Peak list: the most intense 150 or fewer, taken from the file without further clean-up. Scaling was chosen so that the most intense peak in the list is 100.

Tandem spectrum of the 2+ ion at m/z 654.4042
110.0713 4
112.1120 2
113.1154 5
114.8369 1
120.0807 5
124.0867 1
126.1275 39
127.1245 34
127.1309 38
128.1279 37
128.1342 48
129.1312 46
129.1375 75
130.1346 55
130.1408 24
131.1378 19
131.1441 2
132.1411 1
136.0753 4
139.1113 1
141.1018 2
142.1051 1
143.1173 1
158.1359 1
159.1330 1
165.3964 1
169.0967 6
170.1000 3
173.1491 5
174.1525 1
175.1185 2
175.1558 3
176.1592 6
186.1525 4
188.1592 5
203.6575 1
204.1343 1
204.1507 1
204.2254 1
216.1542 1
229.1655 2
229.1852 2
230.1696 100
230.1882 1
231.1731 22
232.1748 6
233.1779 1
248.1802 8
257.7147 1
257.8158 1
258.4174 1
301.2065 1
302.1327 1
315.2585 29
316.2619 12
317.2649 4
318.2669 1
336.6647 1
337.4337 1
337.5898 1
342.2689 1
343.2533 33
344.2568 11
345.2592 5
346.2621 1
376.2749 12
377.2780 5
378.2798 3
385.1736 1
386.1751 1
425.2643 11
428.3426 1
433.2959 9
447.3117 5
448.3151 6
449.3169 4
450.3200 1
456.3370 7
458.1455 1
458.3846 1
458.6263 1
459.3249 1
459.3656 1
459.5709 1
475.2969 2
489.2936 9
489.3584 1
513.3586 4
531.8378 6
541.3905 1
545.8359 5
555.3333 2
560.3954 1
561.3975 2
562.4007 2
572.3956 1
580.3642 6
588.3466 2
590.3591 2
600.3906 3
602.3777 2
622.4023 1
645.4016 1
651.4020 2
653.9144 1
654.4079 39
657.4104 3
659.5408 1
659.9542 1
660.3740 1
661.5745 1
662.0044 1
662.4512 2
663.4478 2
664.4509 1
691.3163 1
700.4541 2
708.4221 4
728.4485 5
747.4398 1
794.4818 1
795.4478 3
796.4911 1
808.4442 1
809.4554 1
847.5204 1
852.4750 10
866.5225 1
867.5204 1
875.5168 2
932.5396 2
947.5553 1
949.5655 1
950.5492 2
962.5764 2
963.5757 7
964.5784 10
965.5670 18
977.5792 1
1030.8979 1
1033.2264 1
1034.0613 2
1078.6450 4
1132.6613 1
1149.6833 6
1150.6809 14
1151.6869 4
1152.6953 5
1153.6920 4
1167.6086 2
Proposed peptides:
  (+229.16)-ILGSGAFGK(+229.16): 0.99
Modifications: a TMT 6/10/11-plex tag on the N-terminus and a TMT 6/10/11-plex tag on K9 | Elemental formula: C55[13C]8H104N12[15N]2O15 | Theoretical neutral mass: 1306.8015 Da | Bond coverage: 8 of 8 | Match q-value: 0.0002 | Precursor neutral mass: 1306.794 Da | Stretches of unproven order: none
Interpreted peaks: cleaved tag = 230.1696; reporter = 129.1375; reporter = 130.1346; reporter = 128.1342; reporter = 129.1312; reporter = 126.1275; prec²⁺ = 654.4079; reporter = 127.1309; reporter = 128.1279; reporter = 127.1245; b1 = 343.2533; a1 = 315.2585; reporter = 130.1408; cleaved tag+i = 231.1731; reporter = 131.1378; y8 = 965.5670; y1 = 376.2749; a1+i = 316.2619; b1+i = 344.2568; y7 = 852.4750; y2 = 433.2959; b2 = 456.3370; cleaved tag+2i = 232.1748; y3 = 580.3642; immonium F = 120.0807; y1+i = 377.2780; b6 = 728.4485; b1+2i = 345.2592; a1+2i = 317.2649; b3 = 513.3586; y5 = 708.4221; b5 = 657.4104; y6 = 795.4478; y1+2i = 378.2798; b4 = 600.3906; a6 = 700.4541; b7 = 875.5168; y4 = 651.4020; reporter = 131.1441; b8 = 932.5396; prec-H2O²⁺ = 645.4016; reporter+i = 132.1411; a2 = 428.3426; b1+3i = 346.2621; a4 = 572.3956; cleaved tag+3i = 233.1779; a7 = 847.5204; y8-H2O = 947.5553; a1+3i = 318.2669

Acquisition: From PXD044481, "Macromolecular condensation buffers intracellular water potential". Sample source (organism): Mus musculus. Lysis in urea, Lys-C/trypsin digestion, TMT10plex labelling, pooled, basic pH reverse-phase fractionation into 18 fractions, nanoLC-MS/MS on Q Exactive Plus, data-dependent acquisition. Sample details: material: primary lung fibroblasts; tmt channels: control, hypoosmotic, hyperosmotic, low temperature, high temperature (duplicates) mixed in one run. The proteins were cleaved with trypsin. Fragmented by HCD.